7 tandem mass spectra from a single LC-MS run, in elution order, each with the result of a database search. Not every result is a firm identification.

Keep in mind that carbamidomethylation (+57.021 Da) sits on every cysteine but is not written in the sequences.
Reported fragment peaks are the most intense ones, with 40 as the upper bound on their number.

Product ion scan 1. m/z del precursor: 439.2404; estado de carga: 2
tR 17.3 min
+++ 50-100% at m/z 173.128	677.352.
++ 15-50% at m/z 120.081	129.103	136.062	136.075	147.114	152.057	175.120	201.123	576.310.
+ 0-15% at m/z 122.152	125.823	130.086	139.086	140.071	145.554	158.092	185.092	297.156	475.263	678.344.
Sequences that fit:
1. SLTTTQAR (prob. 85%)
Modifications: none
Bonds covered: 4 of 7
Protein match: Phenylalanine-specific permease (pheP, B4EYB0)
Protein positions: 450-457
Peak annotations: y1 at 175.120, y4 at 475.263, y5 at 576.310, y6 at 677.352, b2 at 201.123, y1-17 at 158.092, a2 at 173.128

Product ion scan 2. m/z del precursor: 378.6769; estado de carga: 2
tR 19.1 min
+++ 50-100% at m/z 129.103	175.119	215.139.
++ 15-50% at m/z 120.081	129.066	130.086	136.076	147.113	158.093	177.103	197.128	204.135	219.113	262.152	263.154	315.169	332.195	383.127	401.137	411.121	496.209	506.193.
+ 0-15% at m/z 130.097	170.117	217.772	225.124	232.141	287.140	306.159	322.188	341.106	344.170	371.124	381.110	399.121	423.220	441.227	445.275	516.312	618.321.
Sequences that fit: no peptide assigned

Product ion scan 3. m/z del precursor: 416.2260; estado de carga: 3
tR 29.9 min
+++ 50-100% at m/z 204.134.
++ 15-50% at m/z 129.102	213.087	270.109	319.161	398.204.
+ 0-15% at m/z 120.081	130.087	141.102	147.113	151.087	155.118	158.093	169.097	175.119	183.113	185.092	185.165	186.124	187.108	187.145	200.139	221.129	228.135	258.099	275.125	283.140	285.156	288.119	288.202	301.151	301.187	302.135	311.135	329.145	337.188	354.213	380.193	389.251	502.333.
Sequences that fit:
1. HHQNDLITLR (prob. 75%)
Peak annotations: y1 at 175.119, y2 at 288.202, y3 at 389.251, y4 at 502.333, b2 at 275.125, y1-17 at 158.093, y3-18^2 at 186.124

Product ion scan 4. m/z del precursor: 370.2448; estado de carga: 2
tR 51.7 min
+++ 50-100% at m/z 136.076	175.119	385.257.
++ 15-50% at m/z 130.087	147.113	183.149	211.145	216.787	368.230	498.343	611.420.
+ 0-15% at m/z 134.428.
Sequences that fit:
1. GALLPLR (prob. 90%)
Modifications: none
Bonds covered: 4 of 6
Protein match: 3-isopropylmalate dehydrogenase (leuB, B4F195)
Protein positions: 93-99
Peak annotations: y1 at 175.119, y3 at 385.257, y4 at 498.343, y5 at 611.420, y3-17 at 368.230, internal LP-28 at 183.149, internal LP at 211.145

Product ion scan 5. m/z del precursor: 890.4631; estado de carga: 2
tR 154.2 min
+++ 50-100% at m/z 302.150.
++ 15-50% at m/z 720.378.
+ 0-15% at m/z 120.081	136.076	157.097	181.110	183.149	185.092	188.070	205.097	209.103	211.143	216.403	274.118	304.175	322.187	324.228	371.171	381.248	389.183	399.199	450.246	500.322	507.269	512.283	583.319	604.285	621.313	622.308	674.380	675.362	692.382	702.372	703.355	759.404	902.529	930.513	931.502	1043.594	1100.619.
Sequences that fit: unidentified

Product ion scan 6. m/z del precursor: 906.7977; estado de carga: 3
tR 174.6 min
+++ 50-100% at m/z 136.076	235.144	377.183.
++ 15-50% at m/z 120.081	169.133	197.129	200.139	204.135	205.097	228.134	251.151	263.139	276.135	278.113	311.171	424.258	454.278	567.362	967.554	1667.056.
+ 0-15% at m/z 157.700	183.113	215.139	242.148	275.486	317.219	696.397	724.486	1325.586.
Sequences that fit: no peptide assigned

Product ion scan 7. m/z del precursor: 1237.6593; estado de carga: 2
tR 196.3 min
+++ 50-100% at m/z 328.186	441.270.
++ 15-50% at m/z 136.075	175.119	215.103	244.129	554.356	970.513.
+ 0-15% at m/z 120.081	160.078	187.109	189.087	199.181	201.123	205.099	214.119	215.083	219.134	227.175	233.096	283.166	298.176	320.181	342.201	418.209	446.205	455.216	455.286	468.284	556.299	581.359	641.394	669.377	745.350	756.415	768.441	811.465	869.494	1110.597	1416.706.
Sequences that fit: unassigned

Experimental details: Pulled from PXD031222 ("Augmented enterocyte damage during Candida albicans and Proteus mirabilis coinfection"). The study's record names Candida albicans and Proteus mirabilis HI4320. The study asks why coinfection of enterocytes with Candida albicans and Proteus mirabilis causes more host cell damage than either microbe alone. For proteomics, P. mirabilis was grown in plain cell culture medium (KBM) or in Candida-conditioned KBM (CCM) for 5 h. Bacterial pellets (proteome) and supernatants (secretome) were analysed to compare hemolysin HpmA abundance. Pellets were bead-beaten in SDS lysis buffer; supernatants were concentrated on C4 SPE. Proteins were reduced, alkylated, acetone-precipitated and digested with trypsin/LysC. Nano-LC on a 50 cm C18 column, positive ESI, Q Exactive HF data-dependent Top15 HCD, label-free. Sample details: strain: HI4320; medium: KBM cell culture medium; treatment: none (unconditioned medium); time: 5 h. Peptides were produced with trypsin as the protease. Instrument | Q Exactive HF.